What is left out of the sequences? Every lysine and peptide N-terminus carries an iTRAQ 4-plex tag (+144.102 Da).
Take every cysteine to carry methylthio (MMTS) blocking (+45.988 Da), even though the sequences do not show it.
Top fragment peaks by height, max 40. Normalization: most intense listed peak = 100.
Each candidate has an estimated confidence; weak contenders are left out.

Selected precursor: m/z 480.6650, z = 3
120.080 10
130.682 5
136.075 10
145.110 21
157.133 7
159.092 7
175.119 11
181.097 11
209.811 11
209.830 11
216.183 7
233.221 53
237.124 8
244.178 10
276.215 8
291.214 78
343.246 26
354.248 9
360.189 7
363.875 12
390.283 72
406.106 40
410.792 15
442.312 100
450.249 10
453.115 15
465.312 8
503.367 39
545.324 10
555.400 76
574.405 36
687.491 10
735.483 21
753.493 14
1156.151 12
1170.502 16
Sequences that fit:
1. VVVLPTLALVK, 99%
Modifications: only the fixed ones
Error: +0.1 ppm
Explained intensity: 62%
Bond coverage: 9 of 10
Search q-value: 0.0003
Order not shown by the fragments: P5-T6
Fragment ions:
120.080 10 ?
130.682 5 ?
136.075 10 ?
145.110 21 cleaved tag
157.133 7 ?
159.092 7 ?
175.119 11 ?
181.097 11 ?
209.811 11 ?
209.830 11 ?
216.183 7 a(1)
233.221 53 ?
237.124 8 ?
244.178 10 b(1)
276.215 8 ?
291.214 78 y(1)
343.246 26 b(2)
354.248 9 ?
360.189 7 ?
363.875 12 ?
390.283 72 y(2)
406.106 40 ?
410.792 15 ?
442.312 100 b(3)
450.249 10 ?
453.115 15 ?
465.312 8 ?
503.367 39 y(3)
545.324 10 ?
555.400 76 b(4)
574.405 36 y(4)
687.491 10 y(5)
735.483 21 b(6)-H2O
753.493 14 b(6)
1156.151 12 ?
1170.502 16 ?

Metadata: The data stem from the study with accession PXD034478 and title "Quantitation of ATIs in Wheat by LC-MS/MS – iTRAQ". The study's record names Triticum aestivum and Triticum turgidum subsp. durum. Sample details: material: wholemeal flour (grain); extract: total extractable protein (50% 1-propanol, Tris-HCl, DTT), tryptic peptides; itraq mix: control cultivar (114, 116) and ATI-silenced line (115, 117). Digest: trypsin. Note that the instrument was Q Exactive HF.